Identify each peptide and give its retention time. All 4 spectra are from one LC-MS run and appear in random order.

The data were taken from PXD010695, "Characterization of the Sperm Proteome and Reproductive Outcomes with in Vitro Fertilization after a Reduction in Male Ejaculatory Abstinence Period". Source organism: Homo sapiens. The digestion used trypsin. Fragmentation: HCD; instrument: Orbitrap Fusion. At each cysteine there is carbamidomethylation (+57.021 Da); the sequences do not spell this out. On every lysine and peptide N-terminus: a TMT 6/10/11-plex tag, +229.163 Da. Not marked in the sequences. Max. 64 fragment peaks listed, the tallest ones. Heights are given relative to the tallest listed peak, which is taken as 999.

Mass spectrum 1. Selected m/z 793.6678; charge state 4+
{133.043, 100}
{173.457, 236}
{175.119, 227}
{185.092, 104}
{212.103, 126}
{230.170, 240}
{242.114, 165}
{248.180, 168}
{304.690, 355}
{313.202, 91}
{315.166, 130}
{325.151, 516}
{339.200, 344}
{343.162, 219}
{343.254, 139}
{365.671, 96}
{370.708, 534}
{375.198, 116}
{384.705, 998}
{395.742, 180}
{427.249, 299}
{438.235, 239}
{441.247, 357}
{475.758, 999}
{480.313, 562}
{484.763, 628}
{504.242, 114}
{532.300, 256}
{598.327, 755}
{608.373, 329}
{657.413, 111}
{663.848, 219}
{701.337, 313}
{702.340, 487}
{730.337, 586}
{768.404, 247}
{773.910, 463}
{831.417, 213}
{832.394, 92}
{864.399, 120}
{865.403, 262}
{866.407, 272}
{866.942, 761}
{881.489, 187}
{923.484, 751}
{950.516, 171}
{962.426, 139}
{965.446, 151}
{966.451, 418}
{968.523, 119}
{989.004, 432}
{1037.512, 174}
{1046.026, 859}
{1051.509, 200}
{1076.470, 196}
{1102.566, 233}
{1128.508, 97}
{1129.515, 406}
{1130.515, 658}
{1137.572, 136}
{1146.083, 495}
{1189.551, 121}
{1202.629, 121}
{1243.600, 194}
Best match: IHQCISINMLADKLNMTPEEAER
Certainty: 99%
Peaks accounted for:
{133.043, 100} "immonium C(cam)"
{173.457, 236} "n/a"
{175.119, 227} "y1"
{185.092, 104} "n/a"
{212.103, 126} "n/a"
{230.170, 240} "tag ion"
{242.114, 165} "n/a"
{248.180, 168} "n/a"
{304.690, 355} "b3^2"
{313.202, 91} "n/a"
{315.166, 130} "int SIN"
{325.151, 516} "n/a"
{339.200, 344} "n/a"
{343.162, 219} "n/a"
{343.254, 139} "b1"
{365.671, 96} "y6^2"
{370.708, 534} "n/a"
{375.198, 116} "y3"
{384.705, 998} "b4^2"
{395.742, 180} "n/a"
{427.249, 299} "n/a"
{438.235, 239} "n/a"
{441.247, 357} "b5^2"
{475.758, 999} "b6-H2O^2"
{480.313, 562} "b2"
{484.763, 628} "b6^2"
{504.242, 114} "y4"
{532.300, 256} "b7-H2O^2"
{598.327, 755} "b8^2"
{608.373, 329} "b3"
{657.413, 111} "int LADK"
{663.848, 219} "b9^2"
{701.337, 313} "n/a"
{702.340, 487} "n/a"
{730.337, 586} "y6"
{768.404, 247} "b4"
{773.910, 463} "y11^2"
{831.417, 213} "y12^2"
{832.394, 92} "n/a"
{864.399, 120} "n/a"
{865.403, 262} "n/a"
{866.407, 272} "n/a"
{866.942, 761} "y13^2"
{881.489, 187} "b5"
{923.484, 751} "y14^2"
{950.516, 171} "b6-H2O"
{962.426, 139} "y8"
{965.446, 151} "n/a"
{966.451, 418} "n/a"
{968.523, 119} "b6"
{989.004, 432} "y15^2"
{1037.512, 174} "y16-NH3^2"
{1046.026, 859} "y16^2"
{1051.509, 200} "n/a"
{1076.470, 196} "y9"
{1102.566, 233} "y17^2"
{1128.508, 97} "n/a"
{1129.515, 406} "n/a"
{1130.515, 658} "n/a"
{1137.572, 136} "y18-NH3^2"
{1146.083, 495} "y18^2"
{1189.551, 121} "y10"
{1202.629, 121} "y19^2"
{1243.600, 194} "n/a"
tR = 30.1 min

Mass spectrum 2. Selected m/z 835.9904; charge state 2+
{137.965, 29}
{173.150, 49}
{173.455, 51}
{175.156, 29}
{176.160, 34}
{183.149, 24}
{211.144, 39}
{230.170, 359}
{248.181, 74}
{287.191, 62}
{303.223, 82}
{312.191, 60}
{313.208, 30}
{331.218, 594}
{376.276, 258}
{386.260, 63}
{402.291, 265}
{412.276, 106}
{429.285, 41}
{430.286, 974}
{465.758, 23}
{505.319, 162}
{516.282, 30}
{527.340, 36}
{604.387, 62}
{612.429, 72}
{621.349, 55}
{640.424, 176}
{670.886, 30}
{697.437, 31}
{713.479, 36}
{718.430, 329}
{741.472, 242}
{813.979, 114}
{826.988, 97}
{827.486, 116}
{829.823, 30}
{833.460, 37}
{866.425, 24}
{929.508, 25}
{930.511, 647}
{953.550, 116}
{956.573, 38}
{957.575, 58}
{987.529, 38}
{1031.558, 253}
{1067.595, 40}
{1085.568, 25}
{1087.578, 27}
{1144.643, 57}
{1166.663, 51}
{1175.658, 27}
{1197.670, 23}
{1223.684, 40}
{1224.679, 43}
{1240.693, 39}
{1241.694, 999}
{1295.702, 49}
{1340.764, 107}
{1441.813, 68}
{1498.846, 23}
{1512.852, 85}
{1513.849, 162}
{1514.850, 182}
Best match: TVPITPDNVEK
Certainty: 99%
Peaks accounted for:
{137.965, 29} "n/a"
{173.150, 49} "n/a"
{173.455, 51} "n/a"
{175.156, 29} "n/a"
{176.160, 34} "n/a"
{183.149, 24} "int PI-CO"
{211.144, 39} "int PI"
{230.170, 359} "tag ion"
{248.181, 74} "n/a"
{287.191, 62} "n/a"
{303.223, 82} "a1"
{312.191, 60} "int PIT"
{313.208, 30} "n/a"
{331.218, 594} "b1"
{376.276, 258} "y1"
{386.260, 63} "n/a"
{402.291, 265} "a2"
{412.276, 106} "b2-H2O"
{429.285, 41} "n/a"
{430.286, 974} "b2"
{465.758, 23} "y6^2"
{505.319, 162} "y2"
{516.282, 30} "y7^2"
{527.340, 36} "b3"
{604.387, 62} "y3"
{612.429, 72} "a4"
{621.349, 55} "y9^2"
{640.424, 176} "b4"
{670.886, 30} "y10^2"
{697.437, 31} "n/a"
{713.479, 36} "a5"
{718.430, 329} "y4"
{741.472, 242} "b5"
{813.979, 114} "n/a"
{826.988, 97} "p-H2O^2"
{827.486, 116} "p-H2O^2 iso1"
{829.823, 30} "n/a"
{833.460, 37} "y5"
{866.425, 24} "n/a"
{929.508, 25} "n/a"
{930.511, 647} "y6"
{953.550, 116} "b7"
{956.573, 38} "n/a"
{957.575, 58} "n/a"
{987.529, 38} "n/a"
{1031.558, 253} "y7"
{1067.595, 40} "b8"
{1085.568, 25} "n/a"
{1087.578, 27} "n/a"
{1144.643, 57} "y8"
{1166.663, 51} "b9"
{1175.658, 27} "n/a"
{1197.670, 23} "n/a"
{1223.684, 40} "y9-H2O"
{1224.679, 43} "y9-NH3"
{1240.693, 39} "n/a"
{1241.694, 999} "y9"
{1295.702, 49} "b10"
{1340.764, 107} "y10"
{1441.813, 68} "n/a"
{1498.846, 23} "n/a"
{1512.852, 85} "n/a"
{1513.849, 162} "n/a"
{1514.850, 182} "n/a"
tR = 21.5 min

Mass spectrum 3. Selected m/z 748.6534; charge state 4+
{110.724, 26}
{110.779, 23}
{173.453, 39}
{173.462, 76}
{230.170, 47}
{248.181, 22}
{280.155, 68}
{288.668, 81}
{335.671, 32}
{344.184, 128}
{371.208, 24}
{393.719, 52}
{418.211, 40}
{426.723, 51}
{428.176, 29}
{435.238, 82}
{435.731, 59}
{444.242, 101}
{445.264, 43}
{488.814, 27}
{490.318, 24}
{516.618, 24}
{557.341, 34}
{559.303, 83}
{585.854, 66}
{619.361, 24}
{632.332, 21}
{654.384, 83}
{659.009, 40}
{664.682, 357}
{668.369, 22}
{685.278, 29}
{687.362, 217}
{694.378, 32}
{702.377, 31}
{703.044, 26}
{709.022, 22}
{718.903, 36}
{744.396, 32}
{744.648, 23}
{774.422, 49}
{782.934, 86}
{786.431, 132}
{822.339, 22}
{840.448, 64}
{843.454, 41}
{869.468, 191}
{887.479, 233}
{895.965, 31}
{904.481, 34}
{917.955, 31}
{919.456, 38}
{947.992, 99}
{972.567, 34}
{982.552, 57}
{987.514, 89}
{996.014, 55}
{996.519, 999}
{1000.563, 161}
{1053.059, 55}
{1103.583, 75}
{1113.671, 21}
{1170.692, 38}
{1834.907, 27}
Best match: SQNQVTIPSQDQEHGHKENK
Certainty: 99%
Peaks accounted for:
{110.724, 26} "n/a"
{110.779, 23} "n/a"
{173.453, 39} "n/a"
{173.462, 76} "n/a"
{230.170, 47} "tag ion"
{248.181, 22} "n/a"
{280.155, 68} "n/a"
{288.668, 81} "n/a"
{335.671, 32} "n/a"
{344.184, 128} "n/a"
{371.208, 24} "n/a"
{393.719, 52} "n/a"
{418.211, 40} "n/a"
{426.723, 51} "n/a"
{428.176, 29} "int PSQD"
{435.238, 82} "n/a"
{435.731, 59} "n/a"
{444.242, 101} "n/a"
{445.264, 43} "b2"
{488.814, 27} "y4^2"
{490.318, 24} "y2"
{516.618, 24} "n/a"
{557.341, 34} "y5^2"
{559.303, 83} "b3"
{585.854, 66} "y6^2"
{619.361, 24} "y3"
{632.332, 21} "y12^3"
{654.384, 83} "y7^2"
{659.009, 40} "n/a"
{664.682, 357} "y13^3"
{668.369, 22} "n/a"
{685.278, 29} "int PSQDQE"
{687.362, 217} "b4"
{694.378, 32} "n/a"
{702.377, 31} "y14^3"
{703.044, 26} "n/a"
{709.022, 22} "n/a"
{718.903, 36} "y8^2"
{744.396, 32} "p-NH3^4"
{744.648, 23} "p-NH3^4 iso1"
{774.422, 49} "y9-NH3^2"
{782.934, 86} "y9^2"
{786.431, 132} "b5"
{822.339, 22} "n/a"
{840.448, 64} "y10^2"
{843.454, 41} "n/a"
{869.468, 191} "b6-H2O"
{887.479, 233} "b6"
{895.965, 31} "y11-NH3^2"
{904.481, 34} "y11^2"
{917.955, 31} "n/a"
{919.456, 38} "n/a"
{947.992, 99} "y12^2"
{972.567, 34} "a7"
{982.552, 57} "b7-H2O"
{987.514, 89} "y13-H2O^2"
{996.014, 55} "n/a"
{996.519, 999} "y13^2"
{1000.563, 161} "b7"
{1053.059, 55} "y14^2"
{1103.583, 75} "y15^2"
{1113.671, 21} "y5"
{1170.692, 38} "y6"
{1834.907, 27} "n/a"
tR = 12.8 min

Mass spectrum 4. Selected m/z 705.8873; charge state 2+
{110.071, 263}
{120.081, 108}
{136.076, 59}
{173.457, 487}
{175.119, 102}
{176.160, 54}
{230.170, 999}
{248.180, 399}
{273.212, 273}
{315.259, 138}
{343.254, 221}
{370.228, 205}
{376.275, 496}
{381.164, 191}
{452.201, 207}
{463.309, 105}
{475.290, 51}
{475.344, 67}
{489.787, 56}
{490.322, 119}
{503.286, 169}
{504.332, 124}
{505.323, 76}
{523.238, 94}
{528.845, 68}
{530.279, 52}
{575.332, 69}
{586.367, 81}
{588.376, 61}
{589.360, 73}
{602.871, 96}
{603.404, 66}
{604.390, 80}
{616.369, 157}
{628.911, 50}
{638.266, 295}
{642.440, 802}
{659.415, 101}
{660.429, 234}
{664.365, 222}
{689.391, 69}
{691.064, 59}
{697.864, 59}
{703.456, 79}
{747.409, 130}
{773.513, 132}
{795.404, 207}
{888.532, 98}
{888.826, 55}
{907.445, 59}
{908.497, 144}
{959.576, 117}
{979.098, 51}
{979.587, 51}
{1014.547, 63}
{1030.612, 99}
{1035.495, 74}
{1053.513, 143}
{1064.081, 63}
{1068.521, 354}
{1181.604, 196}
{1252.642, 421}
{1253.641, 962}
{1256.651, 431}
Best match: LCLMCQK
Certainty: 99%
Peaks accounted for:
{110.071, 263} "n/a"
{120.081, 108} "n/a"
{136.076, 59} "n/a"
{173.457, 487} "n/a"
{175.119, 102} "n/a"
{176.160, 54} "n/a"
{230.170, 999} "tag ion"
{248.180, 399} "n/a"
{273.212, 273} "n/a"
{315.259, 138} "a1"
{343.254, 221} "b1"
{370.228, 205} "n/a"
{376.275, 496} "y1"
{381.164, 191} "n/a"
{452.201, 207} "n/a"
{463.309, 105} "n/a"
{475.290, 51} "a2"
{475.344, 67} "n/a"
{489.787, 56} "n/a"
{490.322, 119} "n/a"
{503.286, 169} "b2"
{504.332, 124} "y2"
{505.323, 76} "n/a"
{523.238, 94} "n/a"
{528.845, 68} "n/a"
{530.279, 52} "n/a"
{575.332, 69} "n/a"
{586.367, 81} "n/a"
{588.376, 61} "a3"
{589.360, 73} "n/a"
{602.871, 96} "n/a"
{603.404, 66} "n/a"
{604.390, 80} "n/a"
{616.369, 157} "b3"
{628.911, 50} "n/a"
{638.266, 295} "n/a"
{642.440, 802} "n/a"
{659.415, 101} "n/a"
{660.429, 234} "n/a"
{664.365, 222} "y3"
{689.391, 69} "n/a"
{691.064, 59} "n/a"
{697.864, 59} "n/a"
{703.456, 79} "n/a"
{747.409, 130} "b4"
{773.513, 132} "n/a"
{795.404, 207} "y4"
{888.532, 98} "n/a"
{888.826, 55} "n/a"
{907.445, 59} "b5"
{908.497, 144} "y5"
{959.576, 117} "n/a"
{979.098, 51} "n/a"
{979.587, 51} "n/a"
{1014.547, 63} "n/a"
{1030.612, 99} "n/a"
{1035.495, 74} "b6"
{1053.513, 143} "n/a"
{1064.081, 63} "n/a"
{1068.521, 354} "y6"
{1181.604, 196} "n/a"
{1252.642, 421} "n/a"
{1253.641, 962} "n/a"
{1256.651, 431} "n/a"
tR = 24.4 min